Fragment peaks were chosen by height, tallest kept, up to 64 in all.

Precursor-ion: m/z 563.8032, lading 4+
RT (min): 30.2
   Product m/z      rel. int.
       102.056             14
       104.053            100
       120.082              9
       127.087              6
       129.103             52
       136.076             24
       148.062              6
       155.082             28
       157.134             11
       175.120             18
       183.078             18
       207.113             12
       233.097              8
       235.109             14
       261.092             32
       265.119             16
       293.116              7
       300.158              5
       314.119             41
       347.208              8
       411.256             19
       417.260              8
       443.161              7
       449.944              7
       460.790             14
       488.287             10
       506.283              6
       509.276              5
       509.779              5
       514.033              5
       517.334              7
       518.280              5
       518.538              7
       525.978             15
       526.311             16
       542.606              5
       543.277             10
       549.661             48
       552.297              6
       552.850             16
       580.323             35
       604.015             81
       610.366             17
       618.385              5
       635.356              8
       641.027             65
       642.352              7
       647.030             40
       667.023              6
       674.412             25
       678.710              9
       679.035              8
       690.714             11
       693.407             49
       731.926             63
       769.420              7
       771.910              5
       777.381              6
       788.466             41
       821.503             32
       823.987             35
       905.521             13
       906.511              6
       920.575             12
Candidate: (-17.03)-QAMEYAIDKDALVKLYNKR
Match probability: 99%
Formula: C101H162N26O30S; Theoretical neutral mass: 2251.1671 Da; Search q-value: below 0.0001; From protein: Heme-binding protein A (DEACI_2838, A0A8S0Y3K4); Location: 334-352; Protein's organism: Acididesulfobacillus acetoxydans; Measured neutral mass: 2251.184 Da; Order taken from the database: Q1-A2, N17-K18
Labelled peaks: 102.06 imm E; 104.05 imm M; 136.08 imm Y; 155.08 a2; 175.12 y1; 183.08 b2; 207.11 internal YA-CO; 233.10 internal ME-CO; 235.11 internal YA; 261.09 internal ME; 265.12 internal EY-CO; 293.12 internal EY; 300.16 internal AID; 314.12 b3; 347.21 y5++; 411.26 y6++; 417.26 y3; 443.16 b4; 449.94 y11+++; 460.79 y7++; 488.29 y12+++; 517.33 y8++; 525.98 y13+++; 526.31 y13+++ isotope; 549.66 y14+++; 552.85 y9++; 580.32 y4; 604.02 y15+++; 610.37 y10++; 647.03 y16+++; 674.41 y11++; 690.71 y17+++; 693.41 y5; 731.93 y12++; 788.47 y13++; 821.50 y6; 823.99 y14++; 905.52 y15++; 920.58 y7

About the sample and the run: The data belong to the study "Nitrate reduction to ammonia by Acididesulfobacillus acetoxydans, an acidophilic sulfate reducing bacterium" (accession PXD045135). Sample organism: Acididesulfobacillus acetoxydans. The sample: strain: DSM 29876; material: cells; medium: anoxic basal medium with glycerol and yeast extract; time: mid-exponential phase; treatment: sulfate as electron acceptor (20 mM sulfate). Enzyme: trypsin. Acquisition details: instrument Orbitrap Exploris 480, fragmentation HCD.